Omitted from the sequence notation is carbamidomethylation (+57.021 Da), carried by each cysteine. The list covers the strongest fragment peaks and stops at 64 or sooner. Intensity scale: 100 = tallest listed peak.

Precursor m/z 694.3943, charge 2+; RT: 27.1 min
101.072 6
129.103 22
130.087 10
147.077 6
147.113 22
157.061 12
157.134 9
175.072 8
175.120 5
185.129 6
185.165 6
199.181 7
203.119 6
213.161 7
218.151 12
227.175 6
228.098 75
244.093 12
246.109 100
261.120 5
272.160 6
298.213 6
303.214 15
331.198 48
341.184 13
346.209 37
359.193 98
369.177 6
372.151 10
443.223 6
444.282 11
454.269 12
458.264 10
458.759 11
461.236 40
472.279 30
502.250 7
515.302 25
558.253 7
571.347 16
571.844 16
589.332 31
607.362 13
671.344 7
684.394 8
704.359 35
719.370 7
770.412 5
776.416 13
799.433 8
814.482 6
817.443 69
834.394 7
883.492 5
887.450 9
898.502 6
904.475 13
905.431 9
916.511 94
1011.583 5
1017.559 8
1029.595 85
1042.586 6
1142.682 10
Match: SSAIIVLDKN(+0.98)GAAK, confident
Modifications: deamidation on N10
Theoretical neutral mass: 1386.7718 Da
Precursor mass error: +1.6 ppm
Bond coverage: 11 of 13
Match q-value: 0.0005
Protein: YtfJ family protein (GPY51_13535, A0A6L9JQ48)
Residues the ladder does not order: G11-A12
Ion assignments:
147.113,y(1) +K
218.151,y(2) +A
346.209,y(4) +GA
461.236,y(5) +N(+0.98)
589.332,y(6) +K
704.359,y(7) +D
817.443,y(8) +L
916.511,y(9) +V
458.759,y(9)^2+
1029.595,y(10) +I
515.302,y(10)^2+
1142.682,y(11) +I
571.844,y(11)^2+
607.362,y(12)^2+ +A
175.072,b(2) +SS
246.109,b(3) +A
359.193,b(4) +I
472.279,b(5) +I
571.347,b(6) +V
1042.586,b(10)
129.103,y(1)-H2O
130.087,y(1)-NH3
272.160,y(3)-NH3
898.502,y(9)-H2O
1011.583,y(10)-H2O
157.061,b(2)-H2O
228.098,b(3)-H2O
341.184,b(4)-H2O
454.269,b(5)-H2O
147.077,a(2)
331.198,a(4)
444.282,a(5)
157.134,AI-CO internal
185.129,AI internal
185.165,IV-CO internal
199.181,II-CO internal
213.161,IV internal
227.175,II internal
244.093,N(+0.98)GA internal
298.213,AII internal

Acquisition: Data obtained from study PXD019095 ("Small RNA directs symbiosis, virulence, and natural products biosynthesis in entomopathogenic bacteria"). Source species: Photorhabdus laumondii. enzyme=trypsin. Recorded on Q Exactive.